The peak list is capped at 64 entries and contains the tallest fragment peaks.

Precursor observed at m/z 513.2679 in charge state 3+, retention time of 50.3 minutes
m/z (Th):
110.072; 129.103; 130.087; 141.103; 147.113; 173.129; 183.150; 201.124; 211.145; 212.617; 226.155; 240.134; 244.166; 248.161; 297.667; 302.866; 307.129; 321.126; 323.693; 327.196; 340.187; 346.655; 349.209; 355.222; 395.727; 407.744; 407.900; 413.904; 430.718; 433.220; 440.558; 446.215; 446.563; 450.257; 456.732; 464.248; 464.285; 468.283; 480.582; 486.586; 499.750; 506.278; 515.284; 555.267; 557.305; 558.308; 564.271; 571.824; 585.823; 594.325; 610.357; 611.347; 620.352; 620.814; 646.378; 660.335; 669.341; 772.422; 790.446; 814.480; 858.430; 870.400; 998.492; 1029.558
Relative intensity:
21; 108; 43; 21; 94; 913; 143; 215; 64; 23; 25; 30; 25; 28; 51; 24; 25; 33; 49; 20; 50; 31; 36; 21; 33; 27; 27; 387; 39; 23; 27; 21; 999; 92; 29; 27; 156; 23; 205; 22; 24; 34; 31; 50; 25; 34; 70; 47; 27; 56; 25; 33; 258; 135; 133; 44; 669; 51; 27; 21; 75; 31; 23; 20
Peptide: SLPLEKGS[+79.9663]PVTTTK
Confidence in the match: confident
PTMs: phosphorylation on S8; Share of listed intensity explained: 72%; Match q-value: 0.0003; Specificity: one end was not made by the enzyme
Fragment matches:
147.113,y1
248.161,y2
349.209,y3
450.257,y4
646.378,y6
323.693,y6++
870.400,y8
998.492,y9
499.750,y9++
564.271,y10++
620.814,y11++
669.341,y12++
446.563,y12+++
201.124,b2
129.103,y1-H2O
130.087,y1-NH3
772.422,y8-H3PO4
1029.558,y10-H3PO4
515.284,y10-H3PO4++
555.267,y10-H2O++
571.824,y11-H3PO4++
620.352,y12-H3PO4++
660.335,y12-H2O++
173.129,a2
183.150,LP-CO internal
211.145,LP internal
340.187,PLE internal
468.283,PLEK internal

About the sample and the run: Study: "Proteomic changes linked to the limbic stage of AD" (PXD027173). Derived from Homo sapiens. Experimental condition: material: brain tissue, entorhinal cortex; clinical group: Alzheimer's disease (Braak stage III-IV); extract: Fe(III)-IMAC phosphopeptide enrichment. The protease used was trypsin. Instrument used: Q Exactive HF. Fragmentation used: HCD.